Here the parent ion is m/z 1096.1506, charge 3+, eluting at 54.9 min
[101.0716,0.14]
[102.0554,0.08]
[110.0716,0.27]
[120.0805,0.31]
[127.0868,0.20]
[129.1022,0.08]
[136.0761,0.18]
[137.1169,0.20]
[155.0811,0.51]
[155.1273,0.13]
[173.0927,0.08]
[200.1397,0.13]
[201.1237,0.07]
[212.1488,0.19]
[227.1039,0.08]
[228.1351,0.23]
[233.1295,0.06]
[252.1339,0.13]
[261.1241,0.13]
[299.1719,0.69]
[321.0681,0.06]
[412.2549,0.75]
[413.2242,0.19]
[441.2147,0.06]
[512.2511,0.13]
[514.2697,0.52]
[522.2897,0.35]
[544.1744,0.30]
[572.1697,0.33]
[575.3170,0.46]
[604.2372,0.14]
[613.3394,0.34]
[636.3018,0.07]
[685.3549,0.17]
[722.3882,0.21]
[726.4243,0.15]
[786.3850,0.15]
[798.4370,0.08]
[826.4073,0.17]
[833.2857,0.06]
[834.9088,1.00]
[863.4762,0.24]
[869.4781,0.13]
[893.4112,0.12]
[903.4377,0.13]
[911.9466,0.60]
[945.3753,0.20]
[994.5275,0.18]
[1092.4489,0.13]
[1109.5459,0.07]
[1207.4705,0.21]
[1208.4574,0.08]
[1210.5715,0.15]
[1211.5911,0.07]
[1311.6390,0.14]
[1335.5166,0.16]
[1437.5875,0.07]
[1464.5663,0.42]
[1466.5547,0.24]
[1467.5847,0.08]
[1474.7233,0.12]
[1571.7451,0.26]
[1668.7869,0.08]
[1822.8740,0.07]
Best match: C[Carbamidomethyl]C[Carbamidomethyl]NHPYLFDGAEPGPPYTTDMHLVTNSGK[Label:13C(6)15N(2)] (prob. 99%)
PTMs: carbamidomethylation on C1, carbamidomethylation on C2 and a heavy SILAC label on K29
Formula: C136[13C]6H208N36[15N]2O46S3
Monoisotopic mass: 3285.4409 Da
Mass error: -3.3 ppm
Explained intensity: 67%
Cleavages seen: 20 of 28
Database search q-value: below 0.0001
From protein: SWI/SNF-related matrix-associated actin-dependent regulator of chromatin subfamily A member 5 (SMARCA5, O60264)
Residues whose order the peaks leave open: N3-H4, P5-L7, G10-A11, P13-G14, N26-S27
Fragment annotation:
102.06  immonium E
110.07  immonium H
120.08  immonium F
127.09  PG-CO internal
136.08  immonium Y
137.12  y1-H2O
155.08  PG internal
155.13  y1
201.12  VT internal
212.15  y2
227.10  EP internal
233.13  PY-CO internal
252.13  PGP internal
261.12  PY internal
321.07  b2
413.22  y4
512.25  PGPPY internal
514.27  y5
544.17  a4
572.17  b4
604.24  b9++
613.34  y6
636.30  PYLFD internal
726.42  y7
786.39  y14++
826.41  y15-NH3++
834.91  y15++
863.48  y8
903.44  y17-NH3++
911.95  y17++
945.38  b7
994.53  y9
1092.45  b8
1109.55  y10
1207.47  b9
1311.64  y12
1335.52  b11
1464.57  b12
1474.72  y13
1571.75  y14
1668.79  y15
1822.87  y17

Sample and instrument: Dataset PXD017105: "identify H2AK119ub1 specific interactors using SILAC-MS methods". The sample is from Homo sapiens. Sample conditions: strain: HEK293T; material: nuclear extract pull-down; extract: mononucleosome pull-down, in-gel digest; bait: H2AK119ub1 mononucleosome and unmodified H2A mononucleosome mixed. The sample was digested using trypsin. Note that the data were acquired on Q Exactive with HCD fragmentation.